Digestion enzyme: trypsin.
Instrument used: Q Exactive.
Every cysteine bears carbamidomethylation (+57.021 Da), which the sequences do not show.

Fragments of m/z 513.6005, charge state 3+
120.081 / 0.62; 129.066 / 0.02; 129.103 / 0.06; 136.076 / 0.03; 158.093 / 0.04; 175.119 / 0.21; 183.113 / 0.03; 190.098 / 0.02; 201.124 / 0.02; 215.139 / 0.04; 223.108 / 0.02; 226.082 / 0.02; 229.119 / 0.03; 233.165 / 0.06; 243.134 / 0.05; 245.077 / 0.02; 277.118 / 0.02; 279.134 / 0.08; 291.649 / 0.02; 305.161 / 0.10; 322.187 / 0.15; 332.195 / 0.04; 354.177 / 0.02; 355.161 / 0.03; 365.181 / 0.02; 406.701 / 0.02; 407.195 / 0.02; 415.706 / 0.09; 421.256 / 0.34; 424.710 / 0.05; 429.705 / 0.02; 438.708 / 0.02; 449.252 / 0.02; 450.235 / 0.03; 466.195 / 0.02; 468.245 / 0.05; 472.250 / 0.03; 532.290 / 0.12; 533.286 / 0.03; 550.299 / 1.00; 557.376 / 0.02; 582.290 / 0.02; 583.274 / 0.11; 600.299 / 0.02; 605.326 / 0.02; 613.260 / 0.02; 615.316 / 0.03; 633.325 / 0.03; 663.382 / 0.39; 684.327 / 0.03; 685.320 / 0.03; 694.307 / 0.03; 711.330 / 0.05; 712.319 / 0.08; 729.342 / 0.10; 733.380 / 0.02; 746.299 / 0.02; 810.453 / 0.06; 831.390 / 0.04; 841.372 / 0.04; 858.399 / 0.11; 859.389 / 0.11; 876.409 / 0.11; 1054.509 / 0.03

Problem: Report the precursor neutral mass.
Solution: Result 1537.780 Da; calc: (m/z − 1.00728) × 3.

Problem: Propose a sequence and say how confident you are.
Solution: QDKLDEFIEVFR
Reliability: 0.99
Close rivals: n/a

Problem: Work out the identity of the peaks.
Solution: y1 at 175.119, y2 at 322.187, y3 at 421.256, y4 at 550.299, y5 at 663.382, y5²⁺ at 332.195, y6 at 810.453, b5 at 600.299, b6 at 729.342, b7 at 876.409, b7²⁺ at 438.708, y1-NH3 at 158.093, y2-NH3 at 305.161, y4-H2O at 532.290, b2-H2O at 226.082, b3-H2O at 354.177, b3-NH3 at 355.161, b4-NH3 at 468.245, b5-H2O at 582.290, b5-NH3 at 583.274, b5-H2O²⁺ at 291.649, b6-H2O at 711.330, b6-NH3 at 712.319, b7-H2O at 858.399, b7-NH3 at 859.389, b7-H2O²⁺ at 429.705, internal LD-CO at 201.124, internal IE-CO at 215.139, internal LD at 229.119, internal IE at 243.134, internal DE at 245.077, internal EF at 277.118, Imm-F at 120.081, y4-H2O M+1 at 533.286

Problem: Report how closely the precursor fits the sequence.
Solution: The calculated value is m/z 513.5998, and the resulting error is +1.3 ppm.

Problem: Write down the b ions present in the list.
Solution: b5, b6 and b7.